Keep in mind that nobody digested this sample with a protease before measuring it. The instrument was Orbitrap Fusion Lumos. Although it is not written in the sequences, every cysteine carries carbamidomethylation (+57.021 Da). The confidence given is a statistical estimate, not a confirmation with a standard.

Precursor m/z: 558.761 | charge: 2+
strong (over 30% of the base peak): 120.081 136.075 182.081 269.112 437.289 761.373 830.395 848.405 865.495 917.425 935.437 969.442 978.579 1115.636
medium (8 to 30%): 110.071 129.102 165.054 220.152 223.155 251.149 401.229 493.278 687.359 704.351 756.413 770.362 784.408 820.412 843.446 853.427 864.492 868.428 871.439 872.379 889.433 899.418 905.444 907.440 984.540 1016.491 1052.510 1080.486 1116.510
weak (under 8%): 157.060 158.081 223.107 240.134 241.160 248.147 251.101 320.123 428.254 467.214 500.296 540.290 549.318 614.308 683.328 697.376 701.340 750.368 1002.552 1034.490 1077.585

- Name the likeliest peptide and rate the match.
  FPRVGM(+15.99)GSSY (prob. 99%)

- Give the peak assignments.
  120.081 -> imm(F), 136.075 -> imm(Y), 182.081 -> y1, 251.101 -> y2-H2O, 269.112 -> y2, 401.229 -> b3, 500.296 -> b4, 540.290 -> b5-NH3, 614.308 -> int PRVGM(+15.99)G, 697.376 -> b7-CH4SO, 704.351 -> b6, 761.373 -> b7, 784.408 -> b8-CH4SO, 820.412 -> a8, 830.395 -> b8-H2O, 848.405 -> b8, 871.439 -> b9-CH4SO, 905.444 -> y9-CH4SO, 907.440 -> a9, 917.425 -> b9-H2O, 935.437 -> b9, 969.442 -> y9, 1116.510 -> precursor

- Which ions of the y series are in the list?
  y1, y2 and y9.

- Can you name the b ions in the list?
  b3, b4, b6, b7, b8 and b9.

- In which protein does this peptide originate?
  Alpha-ketoglutarate-dependent dioxygenase FTO (FTO, Q9C0B1, Homo sapiens), residues 176 to 185.